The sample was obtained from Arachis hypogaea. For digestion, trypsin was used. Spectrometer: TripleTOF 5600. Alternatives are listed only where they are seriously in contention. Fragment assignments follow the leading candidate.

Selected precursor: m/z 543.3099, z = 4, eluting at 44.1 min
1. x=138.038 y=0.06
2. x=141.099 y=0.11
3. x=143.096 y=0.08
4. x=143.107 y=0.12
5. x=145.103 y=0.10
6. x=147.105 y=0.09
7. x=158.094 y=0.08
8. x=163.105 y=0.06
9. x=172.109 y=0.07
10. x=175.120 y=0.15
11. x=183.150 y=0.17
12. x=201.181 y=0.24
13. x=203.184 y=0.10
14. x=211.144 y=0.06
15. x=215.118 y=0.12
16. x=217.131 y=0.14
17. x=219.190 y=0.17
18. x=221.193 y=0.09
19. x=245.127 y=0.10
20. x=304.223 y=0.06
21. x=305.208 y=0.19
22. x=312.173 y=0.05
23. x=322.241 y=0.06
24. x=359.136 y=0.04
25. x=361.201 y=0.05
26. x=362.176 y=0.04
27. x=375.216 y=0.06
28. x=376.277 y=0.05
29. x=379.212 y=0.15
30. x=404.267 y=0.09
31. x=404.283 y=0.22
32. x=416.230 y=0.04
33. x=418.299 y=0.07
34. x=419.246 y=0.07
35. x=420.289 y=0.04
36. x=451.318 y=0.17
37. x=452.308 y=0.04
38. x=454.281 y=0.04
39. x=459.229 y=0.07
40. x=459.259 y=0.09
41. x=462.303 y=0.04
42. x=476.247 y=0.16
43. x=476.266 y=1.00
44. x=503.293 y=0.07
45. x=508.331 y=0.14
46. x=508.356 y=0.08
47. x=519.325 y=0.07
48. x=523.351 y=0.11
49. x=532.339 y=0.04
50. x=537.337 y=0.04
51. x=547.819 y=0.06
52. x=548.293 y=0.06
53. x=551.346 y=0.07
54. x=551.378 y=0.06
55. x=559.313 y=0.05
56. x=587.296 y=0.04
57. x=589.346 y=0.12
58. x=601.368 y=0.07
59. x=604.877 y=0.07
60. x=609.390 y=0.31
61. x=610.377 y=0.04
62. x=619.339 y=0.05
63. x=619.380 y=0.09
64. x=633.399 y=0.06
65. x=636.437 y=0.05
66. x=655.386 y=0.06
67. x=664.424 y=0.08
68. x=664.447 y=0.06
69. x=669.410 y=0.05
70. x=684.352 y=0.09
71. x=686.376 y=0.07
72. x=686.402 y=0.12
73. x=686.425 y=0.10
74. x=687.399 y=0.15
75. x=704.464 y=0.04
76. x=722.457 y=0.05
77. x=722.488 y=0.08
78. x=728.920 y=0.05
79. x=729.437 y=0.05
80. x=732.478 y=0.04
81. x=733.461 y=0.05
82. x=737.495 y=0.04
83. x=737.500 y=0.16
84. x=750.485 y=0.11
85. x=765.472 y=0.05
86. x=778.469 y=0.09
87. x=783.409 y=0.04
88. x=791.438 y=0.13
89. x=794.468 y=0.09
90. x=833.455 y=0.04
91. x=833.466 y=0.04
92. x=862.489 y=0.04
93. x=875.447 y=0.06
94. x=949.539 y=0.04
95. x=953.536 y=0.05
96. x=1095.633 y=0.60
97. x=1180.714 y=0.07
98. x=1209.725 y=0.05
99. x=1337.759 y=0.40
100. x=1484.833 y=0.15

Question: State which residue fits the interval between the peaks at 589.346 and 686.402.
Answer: Subtraction gives 97.056, which matches the residue mass of proline (P) (97.053).

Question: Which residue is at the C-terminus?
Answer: R, that is, arginine.

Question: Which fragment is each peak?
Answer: y1-NH3 (158.094); y1 (175.120); y2-NH3 (215.118); int. WGD (359.136); y3-H2O (361.201); y3-NH3 (362.176); y3 (379.212); y4-NH3 (459.229); b2++ (462.303); y4 (476.266); y10-NH3++ (587.296); y5 (589.346); b5++ (604.877); y6 (686.402); b1 (737.500); b8++ (791.438); y7 (833.466); b4 (1095.633); b6 (1337.759); b7 (1484.833)

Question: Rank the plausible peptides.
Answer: (itraq8)-K(itraq8)WGDIEFPLPFGR (secure)